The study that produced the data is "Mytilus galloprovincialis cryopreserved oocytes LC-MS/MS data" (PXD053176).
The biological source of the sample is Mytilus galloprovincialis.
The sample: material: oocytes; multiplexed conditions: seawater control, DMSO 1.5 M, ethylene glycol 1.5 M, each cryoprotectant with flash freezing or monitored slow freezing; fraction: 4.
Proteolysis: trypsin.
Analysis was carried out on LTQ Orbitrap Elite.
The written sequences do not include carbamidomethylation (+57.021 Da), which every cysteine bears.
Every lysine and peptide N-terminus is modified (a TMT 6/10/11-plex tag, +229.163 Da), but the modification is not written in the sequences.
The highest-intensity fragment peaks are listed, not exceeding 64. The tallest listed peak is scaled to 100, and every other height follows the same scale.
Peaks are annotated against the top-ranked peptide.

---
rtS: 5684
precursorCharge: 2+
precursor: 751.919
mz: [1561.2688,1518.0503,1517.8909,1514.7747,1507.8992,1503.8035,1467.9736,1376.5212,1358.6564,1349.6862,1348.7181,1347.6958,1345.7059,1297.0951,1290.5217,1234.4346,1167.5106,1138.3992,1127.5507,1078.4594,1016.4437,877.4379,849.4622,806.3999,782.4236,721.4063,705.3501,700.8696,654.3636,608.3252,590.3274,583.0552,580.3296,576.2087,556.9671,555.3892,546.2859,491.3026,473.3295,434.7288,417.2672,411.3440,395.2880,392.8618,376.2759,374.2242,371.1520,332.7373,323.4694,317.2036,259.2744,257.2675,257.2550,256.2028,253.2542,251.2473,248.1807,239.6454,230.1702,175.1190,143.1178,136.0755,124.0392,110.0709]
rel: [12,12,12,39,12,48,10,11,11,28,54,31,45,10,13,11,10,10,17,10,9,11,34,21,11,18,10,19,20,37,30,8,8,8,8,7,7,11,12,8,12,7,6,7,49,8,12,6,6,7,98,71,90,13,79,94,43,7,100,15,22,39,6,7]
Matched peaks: y1 (376.2759) | y2 (491.3026) | y3 (654.3636) | y4 (782.4236) | b1 (317.2036) | b2 (374.2242) | b4 (608.3252) | b5 (721.4063) | b6 (849.4622) | b8 (1127.5507) | a3 (417.2672) | a4 (580.3296) | immonium Y (136.0755) | cleaved tag (230.1702)
Possible identities:
1. SGAYLQYDK | 0.99
Modified residues: only the fixed ones
Elemental formula: C63[13C]8H109N13[15N]2O20
Monoisotopic mass: 1501.8182 Da
Matched intensity: 25%
Bonds covered: 7 of 8
Observed mass: 1501.823 Da
Termini: one end was not made by the enzyme
Residues the ladder does not order: A3-Y4